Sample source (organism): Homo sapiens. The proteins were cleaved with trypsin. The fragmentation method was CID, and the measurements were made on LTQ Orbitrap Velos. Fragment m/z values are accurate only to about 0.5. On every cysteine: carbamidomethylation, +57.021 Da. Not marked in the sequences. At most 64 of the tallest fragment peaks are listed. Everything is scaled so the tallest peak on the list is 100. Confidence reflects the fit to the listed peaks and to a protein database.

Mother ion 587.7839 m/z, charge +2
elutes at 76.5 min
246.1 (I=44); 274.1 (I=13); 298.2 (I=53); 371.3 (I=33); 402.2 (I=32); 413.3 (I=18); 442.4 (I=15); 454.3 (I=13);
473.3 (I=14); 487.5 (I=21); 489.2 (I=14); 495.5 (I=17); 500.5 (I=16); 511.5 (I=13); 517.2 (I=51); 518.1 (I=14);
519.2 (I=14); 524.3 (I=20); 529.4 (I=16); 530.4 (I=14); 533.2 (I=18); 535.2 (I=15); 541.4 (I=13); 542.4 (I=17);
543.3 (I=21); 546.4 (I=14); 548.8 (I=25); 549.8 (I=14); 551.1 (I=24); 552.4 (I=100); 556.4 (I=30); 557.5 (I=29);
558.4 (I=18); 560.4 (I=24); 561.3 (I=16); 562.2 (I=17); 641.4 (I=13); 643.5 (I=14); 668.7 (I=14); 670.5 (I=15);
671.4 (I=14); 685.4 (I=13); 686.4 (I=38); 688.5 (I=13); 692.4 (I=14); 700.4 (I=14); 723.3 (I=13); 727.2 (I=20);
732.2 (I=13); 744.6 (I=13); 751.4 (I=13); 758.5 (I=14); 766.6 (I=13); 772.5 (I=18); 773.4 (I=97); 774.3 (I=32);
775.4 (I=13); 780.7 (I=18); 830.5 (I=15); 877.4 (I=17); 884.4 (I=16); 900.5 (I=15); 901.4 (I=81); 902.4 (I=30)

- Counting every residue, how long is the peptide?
  9 amino acid residues.

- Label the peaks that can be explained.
  246.1 is a2, 274.1 is b2, 298.2 is y2, 402.2 is b3, 413.3 is y3, 489.2 is b4, 686.4 is y5, 773.4 is y6, 774.3 is y6 M+1, 877.4 is b7, 884.4 is y7-NH3, 901.4 is y7, 902.4 is y7 M+1

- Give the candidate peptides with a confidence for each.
  CLQSLCDLR(+10) - 98%

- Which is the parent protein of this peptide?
  RRP12-like protein (RRP12, Q5JTH9), residues 512 to 520.

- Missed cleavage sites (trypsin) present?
  None were missed.

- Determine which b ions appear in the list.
  b2, b3, b4 and b7.

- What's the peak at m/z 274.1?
  It is b2 at m/z 274.1: the first 2 residues (CL), charge 1+.